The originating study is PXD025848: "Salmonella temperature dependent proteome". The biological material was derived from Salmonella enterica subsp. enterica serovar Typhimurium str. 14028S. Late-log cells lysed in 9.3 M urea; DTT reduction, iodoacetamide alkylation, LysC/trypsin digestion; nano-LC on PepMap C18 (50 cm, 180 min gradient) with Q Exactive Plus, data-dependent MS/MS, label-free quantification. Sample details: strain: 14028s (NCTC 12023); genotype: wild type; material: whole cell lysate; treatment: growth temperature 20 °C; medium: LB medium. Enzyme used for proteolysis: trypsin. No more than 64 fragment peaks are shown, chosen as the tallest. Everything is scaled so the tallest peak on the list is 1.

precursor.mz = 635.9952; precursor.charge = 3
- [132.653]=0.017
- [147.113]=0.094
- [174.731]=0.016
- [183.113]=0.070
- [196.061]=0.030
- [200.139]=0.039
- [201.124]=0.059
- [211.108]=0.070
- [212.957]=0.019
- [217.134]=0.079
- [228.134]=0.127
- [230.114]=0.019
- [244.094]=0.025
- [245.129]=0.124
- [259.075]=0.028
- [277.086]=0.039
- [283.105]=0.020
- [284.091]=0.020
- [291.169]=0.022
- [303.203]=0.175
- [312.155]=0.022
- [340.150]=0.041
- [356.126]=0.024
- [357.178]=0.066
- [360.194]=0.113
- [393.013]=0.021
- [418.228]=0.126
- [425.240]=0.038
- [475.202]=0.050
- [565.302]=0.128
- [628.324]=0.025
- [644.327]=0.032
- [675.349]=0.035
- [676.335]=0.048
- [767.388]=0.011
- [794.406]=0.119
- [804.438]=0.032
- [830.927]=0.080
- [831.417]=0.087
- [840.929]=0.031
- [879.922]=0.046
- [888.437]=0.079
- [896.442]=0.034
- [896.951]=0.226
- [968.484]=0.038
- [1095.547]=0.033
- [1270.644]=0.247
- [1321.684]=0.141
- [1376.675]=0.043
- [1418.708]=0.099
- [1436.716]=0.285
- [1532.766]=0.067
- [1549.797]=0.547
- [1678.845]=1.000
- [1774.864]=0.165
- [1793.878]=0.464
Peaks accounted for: 1678.845 = y15 | 1549.797 = y14 | 1436.716 = y13 | 896.951 = y16++ | 303.203 = y3 | 1774.864 = y16-H2O | 1321.684 = y12 | 565.302 = y5 | 228.134 = b2 | 418.228 = y4 | 794.406 = y7 | 1418.708 = y13-H2O | 147.113 = y1 | 831.417 = y15-NH3++ | 830.927 = y15-H2O++ | 888.437 = y16-NH3++ | 211.108 = b2-NH3 | 1532.766 = y14-NH3 | 357.178 = b3 | 676.335 = y6-NH3 | 340.150 = b3-NH3 | 200.139 = a2 | 1095.547 = b10-NH3 | 244.094 = internal NE | 230.114 = internal QT
Top hit: LNEIDRVSGQTQFN(+0.98)GVK
Conf.: almost certain
Modifications: deamidation on N14
Molecular formula: C81H132N24O29
Theoretical neutral mass: 1904.9592 Da
Matched intensity: 68%
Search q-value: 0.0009
Measured neutral mass: 1904.964 Da
Order taken from the database: R6-Q10, T11-Q12, G15-V16